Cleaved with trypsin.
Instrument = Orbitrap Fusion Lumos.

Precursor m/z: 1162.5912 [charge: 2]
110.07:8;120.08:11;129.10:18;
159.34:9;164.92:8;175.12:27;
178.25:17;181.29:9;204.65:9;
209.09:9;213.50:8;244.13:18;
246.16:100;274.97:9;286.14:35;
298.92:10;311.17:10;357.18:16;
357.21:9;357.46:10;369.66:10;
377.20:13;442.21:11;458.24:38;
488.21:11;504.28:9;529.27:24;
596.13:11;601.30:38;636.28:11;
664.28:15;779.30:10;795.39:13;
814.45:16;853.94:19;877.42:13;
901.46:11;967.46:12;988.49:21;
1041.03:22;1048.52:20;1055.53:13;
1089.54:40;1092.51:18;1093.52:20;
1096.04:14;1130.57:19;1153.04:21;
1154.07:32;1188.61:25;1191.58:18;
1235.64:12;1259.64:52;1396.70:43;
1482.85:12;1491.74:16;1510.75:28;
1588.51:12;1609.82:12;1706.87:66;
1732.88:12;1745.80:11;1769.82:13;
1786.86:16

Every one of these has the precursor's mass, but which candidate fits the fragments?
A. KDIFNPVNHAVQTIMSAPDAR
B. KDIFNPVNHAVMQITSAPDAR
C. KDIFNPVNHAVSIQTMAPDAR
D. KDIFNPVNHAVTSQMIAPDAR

Which one? D, KDIFNPVNHAVTSQMIAPDAR. Matched b and y ions stand at 18 for A, 18 for B, 18 for C and 20 for D.

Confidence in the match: 0.99
Fragment matches: {"110.07": "immonium H", "120.08": "immonium F", "175.12": "y1", "244.13": "b2", "246.16": "y2", "311.17": "internal NPV", "357.21": "b3", "458.24": "y4", "504.28": "b4", "529.27": "y5", "601.30": "b5-NH3", "814.45": "b7", "853.94": "y16++", "901.46": "y8", "988.49": "y9", "1041.03": "y19++", "1048.52": "b9-NH3", "1089.54": "y10", "1188.61": "y11", "1235.64": "b11", "1259.64": "y12", "1396.70": "y13", "1510.75": "y14", "1609.82": "y15", "1706.87": "y16"}